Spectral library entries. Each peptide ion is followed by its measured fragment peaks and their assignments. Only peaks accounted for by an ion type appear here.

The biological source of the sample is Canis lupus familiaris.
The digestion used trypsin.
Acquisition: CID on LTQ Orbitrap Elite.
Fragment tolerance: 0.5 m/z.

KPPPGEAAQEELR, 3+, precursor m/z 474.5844
226.22 28 b2
339.24 28 b7(2+)
365.92 30 b8-H2O(2+)
373.52 35 y6(2+)
408.96 31 y7(2+)
438.78 100 b9(2+)
503.32 63 b10(2+)
546.41 88 y4
598.98 90 y11(2+)
606.38 49 b6
657.41 29 y5-NH3
674.33 65 y5
675.35 37 y5 M+1
677.42 59 b7
745.45 51 y6
748.46 59 b8
Certainty: confident, 99%

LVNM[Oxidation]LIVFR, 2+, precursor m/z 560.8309
185.11 16 a2
322.24 28 y2
327.24 11 b3
421.31 61 y3
422.31 14 y3 M+1
454.77 100 y7(2+)
474.31 14 b4
534.31 40 y4
535.41 11 y4 M+1
551.58 57 prec-H2O(2+)
647.36 41 y5
683.51 9 b6-NH3
700.43 26 b6
794.48 15 y6
799.56 26 b7
800.62 9 b7 M+1
908.59 45 y7
Certainty: confident, 99%